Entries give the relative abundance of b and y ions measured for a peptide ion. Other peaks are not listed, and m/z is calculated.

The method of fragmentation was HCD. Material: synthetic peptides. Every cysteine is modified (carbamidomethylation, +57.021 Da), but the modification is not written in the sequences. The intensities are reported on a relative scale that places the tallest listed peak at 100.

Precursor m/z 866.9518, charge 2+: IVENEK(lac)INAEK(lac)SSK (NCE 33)
147.11 ... 12 (y1)
213.16 ... 41 (b2)
234.14 ... 16 (y2)
321.18 ... 30 (y3)
342.20 ... 8 (b3)
456.25 ... 6 (b4)
521.29 ... 35 (y4)
585.29 ... 11 (b5)
650.34 ... 23 (y5)
721.37 ... 28 (y6)
785.40 ... 5 (b6)
835.42 ... 100 (y7)
948.50 ... 77 (y8)
1083.57 ... 4 (b9)
1148.62 ... 46 (y9)
1277.66 ... 18 (y10)
1391.70 ... 27 (y11)
1520.74 ... 21 (y12)

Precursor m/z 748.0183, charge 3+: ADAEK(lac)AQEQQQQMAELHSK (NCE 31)
147.11 ... 18 (y1)
187.07 ... 96 (b2)
234.14 ... 70 (y2)
258.11 ... 100 (b3)
329.66 ... 1 (b6^2)
342.69 ... 1 (y6^2)
371.20 ... 79 (y3)
387.15 ... 45 (b4)
408.21 ... 12 (y7^2)
458.21 ... 27 (b8^2)
472.24 ... 13 (y8^2)
484.29 ... 68 (y4)
522.24 ... 8 (b9^2)
536.27 ... 6 (y9^2)
586.26 ... 6 (b10^2)
587.27 ... 50 (b5)
600.30 ... 11 (y10^2)
613.33 ... 43 (y5)
658.30 ... 27 (b6)
664.32 ... 14 (y11^2)
684.37 ... 81 (y6)
714.32 ... 4 (b12^2)
728.85 ... 6 (y12^2)
786.36 ... 22 (b7)
792.88 ... 11 (y13^2)
815.41 ... 84 (y7)
828.39 ... 47 (y14^2)
915.41 ... 16 (b8)
928.45 ... 36 (y15^2)
936.43 ... 1 (b16^2)
943.47 ... 53 (y8)
992.97 ... 9 (y16^2)
1028.49 ... 9 (y17^2)
1043.46 ... 7 (b9)
1071.53 ... 42 (y9)
1086.01 ... 3 (y18^2)
1171.52 ... 4 (b10)
1199.58 ... 16 (y10)
1299.58 ... 1 (b11)
1327.64 ... 7 (y11)
1456.68 ... 11 (y12)
1584.74 ... 5 (y13)
1655.78 ... 1 (y14)

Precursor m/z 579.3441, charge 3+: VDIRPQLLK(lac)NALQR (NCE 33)
175.12 ... 19 (y1)
215.10 ... 12 (b2)
303.18 ... 9 (y2)
328.19 ... 1 (b3)
355.20 ... 12 (b6^2)
401.23 ... 4 (y6^2)
411.75 ... 9 (b7^2)
416.26 ... 25 (y3)
457.77 ... 2 (y7^2)
468.29 ... 3 (b8^2)
484.29 ... 9 (b4)
487.30 ... 29 (y4)
568.35 ... 2 (b9^2)
601.34 ... 100 (y5)
625.37 ... 1 (b10^2)
626.87 ... 3 (y10^2)
660.89 ... 4 (b11^2)
704.92 ... 12 (y11^2)
709.40 ... 40 (b6)
761.46 ... 64 (y12^2)
801.46 ... 79 (y6)
818.98 ... 63 (y13^2)
822.48 ... 46 (b7)
914.54 ... 23 (y7)
935.57 ... 30 (b8)
1027.63 ... 6 (y8)
1135.68 ... 5 (b9)
1249.73 ... 1 (b10)
1252.74 ... 6 (y10)
1320.76 ... 1 (b11)

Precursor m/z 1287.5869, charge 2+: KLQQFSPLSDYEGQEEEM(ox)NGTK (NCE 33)
147.11 ... 37 (y1)
305.18 ... 91 (y3)
419.22 ... 100 (y4)

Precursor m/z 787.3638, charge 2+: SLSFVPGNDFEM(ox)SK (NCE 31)
147.11 ... 22 (y1)
201.12 ... 41 (b2)
234.14 ... 2 (y2)
288.16 ... 27 (b3)
381.18 ... 6 (y3)
435.22 ... 9 (b4)
472.19 ... 3 (y8^2)
510.22 ... 5 (y4)
520.72 ... 16 (y9^2)
534.29 ... 10 (b5)
570.26 ... 4 (y10^2)
657.29 ... 7 (y5)
772.32 ... 4 (y6)
802.41 ... 1 (b8)
886.36 ... 2 (y7)
917.44 ... 1 (b9)
943.38 ... 5 (y8)
1040.44 ... 100 (y9)
1064.50 ... 1 (b10)
1286.57 ... 1 (y11)
1373.60 ... 4 (y12)

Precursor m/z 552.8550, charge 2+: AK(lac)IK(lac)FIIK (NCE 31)
147.11 ... 41 (y1)
260.20 ... 22 (y2)
272.16 ... 73 (b2)
366.72 ... 1 (b5^2)
373.28 ... 12 (y3)
385.24 ... 25 (b3)
417.28 ... 3 (y6^2)
517.34 ... 22 (y7^2)
520.35 ... 25 (y4)
585.36 ... 8 (b4)
720.47 ... 44 (y5)
732.43 ... 8 (b5)
833.55 ... 100 (y6)
845.51 ... 4 (b6)
958.60 ... 1 (b7)
1033.67 ... 2 (y7)